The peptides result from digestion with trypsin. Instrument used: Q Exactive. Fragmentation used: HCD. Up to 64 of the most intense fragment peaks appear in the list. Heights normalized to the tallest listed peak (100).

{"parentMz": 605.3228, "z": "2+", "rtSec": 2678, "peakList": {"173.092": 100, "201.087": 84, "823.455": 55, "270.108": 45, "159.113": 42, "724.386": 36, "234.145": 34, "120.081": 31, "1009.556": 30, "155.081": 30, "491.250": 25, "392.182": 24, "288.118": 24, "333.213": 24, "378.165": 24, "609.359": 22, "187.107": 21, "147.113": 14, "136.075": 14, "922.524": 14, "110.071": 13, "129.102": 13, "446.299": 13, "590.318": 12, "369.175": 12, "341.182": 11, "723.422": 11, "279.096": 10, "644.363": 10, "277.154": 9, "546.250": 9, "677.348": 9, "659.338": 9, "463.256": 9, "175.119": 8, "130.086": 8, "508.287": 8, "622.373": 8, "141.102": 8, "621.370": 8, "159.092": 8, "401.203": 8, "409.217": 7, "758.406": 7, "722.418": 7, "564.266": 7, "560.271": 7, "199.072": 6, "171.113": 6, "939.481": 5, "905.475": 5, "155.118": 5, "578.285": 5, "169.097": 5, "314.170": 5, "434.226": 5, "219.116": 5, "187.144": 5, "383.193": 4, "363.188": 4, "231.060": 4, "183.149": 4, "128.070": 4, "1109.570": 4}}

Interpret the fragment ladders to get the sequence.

The precursor, m/z 605.3228 with charge state 2+, has neutral mass 1208.631 Da.

y-ion series, C-terminus onward, starting at 19.018 (water plus a proton):
y1 147.113: +128.095 = K
y2 234.145: +87.032 = S
y3 333.213: +99.068 = V
y4 446.299: +113.086 = L/I
y5 609.359: +163.060 = Y
y6 724.386: +115.027 = D
y7 823.455: +99.069 = V
y8 922.524: +99.069 = V
y9 1009.556: +87.032 = S
From the last y ion up to MH+: 200.08 = a gap that fits A + E (order open)

b ladder as read from the N-terminus, with a proton (1.007) as the base:
b2 201.087: +200.080 = a gap that fits A + E (order open)
b3 288.118: +87.031 = S

Putting the steps together: [200.080 Da]SVVDYLVSK. This is not a full sequence. Each L may be isoleucine.

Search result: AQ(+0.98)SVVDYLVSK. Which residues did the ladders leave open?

AQ(+0.98) weighs 200.080, for the gap of 200.080.
Whole peptide: calculated 1208.629 Da, measured 1208.631.

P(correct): 0.99
Explained peaks: 129.102 = y1-H2O, 130.086 = y1-NH3, 136.075 = imm Y, 147.113 = y1, 159.113 = int(SV-CO), 169.097 = int(SV-H2O), 173.092 = a2, 187.107 = int(SV), 201.087 = b2, 234.145 = y2, 270.108 = b3-H2O, 277.154 = int(YL), 279.096 = int(DY), 288.118 = b3, 314.170 = int(VVD), 333.213 = y3, 369.175 = b4-H2O, 378.165 = int(VDY), 392.182 = int(DYL), 401.203 = int(SVVD), 446.299 = y4, 463.256 = int(YLVS), 491.250 = int(VDYL), 609.359 = y5, 724.386 = y6, 823.455 = y7, 922.524 = y8, 1009.556 = y9